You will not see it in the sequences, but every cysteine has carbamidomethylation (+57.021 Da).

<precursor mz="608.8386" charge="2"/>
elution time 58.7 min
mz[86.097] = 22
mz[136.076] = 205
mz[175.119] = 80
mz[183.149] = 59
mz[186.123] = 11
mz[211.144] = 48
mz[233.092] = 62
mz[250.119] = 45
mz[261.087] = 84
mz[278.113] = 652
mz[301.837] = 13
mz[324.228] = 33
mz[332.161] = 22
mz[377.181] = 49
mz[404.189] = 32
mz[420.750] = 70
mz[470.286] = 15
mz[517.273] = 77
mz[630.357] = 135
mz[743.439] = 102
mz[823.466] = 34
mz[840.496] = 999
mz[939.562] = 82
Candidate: YNVPLLINDR [firm, 99%]
Modified residues: none; Monoisotopic mass: 1215.6612 Da; Error: +1.2 ppm; Explained intensity: 96%; Bonds covered: 7 of 9; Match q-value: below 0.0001; Protein: Thiamine phosphate synthase/TenI domain-containing protein (SMACR_02265, A0A8S8ZJF8); Residues: 67-76; Protein's organism: Sordaria macrospora; Observed mass: 1215.663 Da; Residues whose order the peaks leave open: Y1-N2, N8-D9
Ions assigned: y1 175.119, y3 404.189, y4 517.273, y5 630.357, y6 743.439, y7 840.496, y7 2+ 420.750, y8 939.562, y8 2+ 470.286, b2 278.113, b3 377.181, y7-NH3 823.466, b2-NH3 261.087, a2 250.119, PL-CO internal 183.149, PL internal 211.144, PLL internal 324.228, immonium L/I 86.097, immonium Y 136.076

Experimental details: The sample comes from Sordaria macrospora. The sample: strain: R19027 (wild type); genotype: wild type; genome: PRJNA391581; material: mycelium; time: 7 days; medium: BMM liquid medium; method: trypsin digestion, pH 8. The proteins underwent trypsin digestion.